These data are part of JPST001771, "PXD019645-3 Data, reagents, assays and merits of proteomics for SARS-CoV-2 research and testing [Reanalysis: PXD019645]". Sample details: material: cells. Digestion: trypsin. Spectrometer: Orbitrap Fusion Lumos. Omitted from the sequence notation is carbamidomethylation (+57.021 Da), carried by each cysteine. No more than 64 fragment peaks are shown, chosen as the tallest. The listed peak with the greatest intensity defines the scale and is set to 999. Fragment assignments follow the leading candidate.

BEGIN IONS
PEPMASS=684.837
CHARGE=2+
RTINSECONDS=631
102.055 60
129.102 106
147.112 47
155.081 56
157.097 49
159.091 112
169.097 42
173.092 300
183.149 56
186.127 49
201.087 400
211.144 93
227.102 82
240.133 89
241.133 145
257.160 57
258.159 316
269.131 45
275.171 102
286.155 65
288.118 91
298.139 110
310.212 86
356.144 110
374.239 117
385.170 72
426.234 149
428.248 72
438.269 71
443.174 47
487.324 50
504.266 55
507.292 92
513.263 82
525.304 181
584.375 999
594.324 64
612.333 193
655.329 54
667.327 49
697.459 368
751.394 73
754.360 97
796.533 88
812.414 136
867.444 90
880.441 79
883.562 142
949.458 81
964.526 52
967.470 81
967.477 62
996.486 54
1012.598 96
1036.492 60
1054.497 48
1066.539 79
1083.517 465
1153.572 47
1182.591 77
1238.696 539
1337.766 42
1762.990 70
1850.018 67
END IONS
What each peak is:
| m/z | ion |
|---|---|
| 147.112 | y1+ |
| 504.266 | y4+ |
| 667.327 | y5+ |
| 754.360 | y6+ |
| 867.444 | y7+ |
| 996.486 | y8+ |
| 1083.517 | y9+ |
| 1182.591 | y10+ |
| 286.155 | b2+ |
| 129.102 | y1-H2O+ |
| 258.159 | a2+ |
| 102.055 | imm E |
| 159.091 | imm W |
Sequence: WVSELSYVEEK, 99%
Elemental formula: C63H93N13O21
Calculated monoisotopic mass: 1367.6609 Da
Intensity explained: 20%